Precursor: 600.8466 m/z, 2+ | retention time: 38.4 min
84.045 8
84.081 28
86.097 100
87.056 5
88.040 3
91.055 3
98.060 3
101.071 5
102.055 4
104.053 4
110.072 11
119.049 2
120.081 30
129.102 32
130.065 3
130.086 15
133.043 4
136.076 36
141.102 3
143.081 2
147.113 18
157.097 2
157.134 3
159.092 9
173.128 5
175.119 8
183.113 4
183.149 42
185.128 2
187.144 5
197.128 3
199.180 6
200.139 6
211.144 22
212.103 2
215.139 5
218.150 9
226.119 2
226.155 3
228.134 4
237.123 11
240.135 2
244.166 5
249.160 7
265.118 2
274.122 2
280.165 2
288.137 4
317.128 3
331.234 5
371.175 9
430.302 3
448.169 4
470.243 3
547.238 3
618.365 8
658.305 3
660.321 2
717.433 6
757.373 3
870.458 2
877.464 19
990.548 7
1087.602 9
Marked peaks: immonium L/I = 86.097, a2 = 183.149, y1-18 = 129.102, immonium K-17 = 84.081, b2 = 211.144, y8 = 877.464, y1 = 147.113, y1-17 = 130.086, y10 = 1087.602, y2 = 218.150, int PIC[Carbamidomethyl] = 371.175, y6 = 618.365, y9 = 990.548, y2-18 = 200.139, y7 = 717.433, y3 = 331.234, int VGM = 288.137, immonium M = 104.053, immonium C(cam) = 133.043, int C[Carbamidomethyl]VGM = 448.169, y4 = 430.302, int PIC[Carbamidomethyl]VGM = 658.305, int PIC[Carbamidomethyl]V = 470.243, int C[Carbamidomethyl]VG = 317.128, int LA-28 = 157.134, int IC[Carbamidomethyl] = 274.122, b8 = 870.458, int VG = 157.097, int LA = 185.128
Putative peptide: IPIC[Carbamidomethyl]VGMVLAK
Confidence: 0.99
Theoretical neutral mass: 1199.6770 Da | Precursor error: +1.4 ppm | Intensity explained: 64% | Bond coverage: 9 of 10 | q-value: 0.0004 | From protein: non-specific serine/threonine protein kinase (PF3D7_0708300, Q8IC06) | Location: 97-107 | Species: Plasmodium falciparum | Residues the ladder does not order: G6-M7

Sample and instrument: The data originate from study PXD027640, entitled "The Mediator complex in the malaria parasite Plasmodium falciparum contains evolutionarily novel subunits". The specimen is from Plasmodium falciparum 3D7. The sample: strain: 3D7; genotype: PfMed31 HA-tagged; treatment: bait: PfMed31-HA. Proteolysis was carried out with trypsin. Note that the instrument was Q Exactive.